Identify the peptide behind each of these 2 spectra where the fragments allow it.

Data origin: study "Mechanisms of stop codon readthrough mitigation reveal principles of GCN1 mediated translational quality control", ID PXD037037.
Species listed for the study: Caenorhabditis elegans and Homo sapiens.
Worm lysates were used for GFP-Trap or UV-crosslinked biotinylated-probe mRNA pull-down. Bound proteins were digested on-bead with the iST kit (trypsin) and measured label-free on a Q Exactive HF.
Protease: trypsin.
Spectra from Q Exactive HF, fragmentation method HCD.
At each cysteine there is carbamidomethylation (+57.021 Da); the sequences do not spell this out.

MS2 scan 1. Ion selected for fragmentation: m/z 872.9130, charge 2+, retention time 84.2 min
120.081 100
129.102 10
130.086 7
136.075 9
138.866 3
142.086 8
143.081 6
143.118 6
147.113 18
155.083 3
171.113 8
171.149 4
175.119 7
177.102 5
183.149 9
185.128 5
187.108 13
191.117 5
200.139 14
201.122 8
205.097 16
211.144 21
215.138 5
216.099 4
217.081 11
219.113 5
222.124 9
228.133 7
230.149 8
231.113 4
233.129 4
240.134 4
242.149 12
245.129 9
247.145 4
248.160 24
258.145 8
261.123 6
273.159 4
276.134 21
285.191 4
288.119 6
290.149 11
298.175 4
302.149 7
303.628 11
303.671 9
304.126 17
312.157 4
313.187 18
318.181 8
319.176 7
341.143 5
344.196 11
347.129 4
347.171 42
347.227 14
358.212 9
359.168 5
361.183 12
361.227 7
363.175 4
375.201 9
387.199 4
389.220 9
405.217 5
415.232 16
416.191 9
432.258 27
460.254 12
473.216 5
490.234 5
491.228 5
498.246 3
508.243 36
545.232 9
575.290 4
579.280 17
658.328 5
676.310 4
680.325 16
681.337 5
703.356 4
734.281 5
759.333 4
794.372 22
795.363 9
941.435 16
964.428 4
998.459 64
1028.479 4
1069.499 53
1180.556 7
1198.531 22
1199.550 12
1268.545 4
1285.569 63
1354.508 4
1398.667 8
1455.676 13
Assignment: no peptide assigned

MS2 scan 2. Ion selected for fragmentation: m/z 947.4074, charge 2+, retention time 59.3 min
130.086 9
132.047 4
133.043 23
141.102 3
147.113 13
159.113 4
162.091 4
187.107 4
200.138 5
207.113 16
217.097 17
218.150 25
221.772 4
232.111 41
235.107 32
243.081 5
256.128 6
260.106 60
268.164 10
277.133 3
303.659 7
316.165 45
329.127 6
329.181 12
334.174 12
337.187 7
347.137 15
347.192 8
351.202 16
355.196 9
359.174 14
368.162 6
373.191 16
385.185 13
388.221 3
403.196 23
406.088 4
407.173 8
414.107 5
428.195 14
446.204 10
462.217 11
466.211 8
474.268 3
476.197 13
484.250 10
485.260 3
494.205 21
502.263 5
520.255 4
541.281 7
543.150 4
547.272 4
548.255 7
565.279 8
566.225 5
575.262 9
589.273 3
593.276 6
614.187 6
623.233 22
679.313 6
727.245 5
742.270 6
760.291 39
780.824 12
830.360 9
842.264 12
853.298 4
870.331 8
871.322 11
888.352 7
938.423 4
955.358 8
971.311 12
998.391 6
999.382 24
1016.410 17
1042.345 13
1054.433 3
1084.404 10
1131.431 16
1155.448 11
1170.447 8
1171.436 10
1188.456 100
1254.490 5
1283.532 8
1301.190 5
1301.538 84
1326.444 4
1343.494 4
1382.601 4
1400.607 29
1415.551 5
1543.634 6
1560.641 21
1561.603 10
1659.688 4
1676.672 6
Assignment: unidentified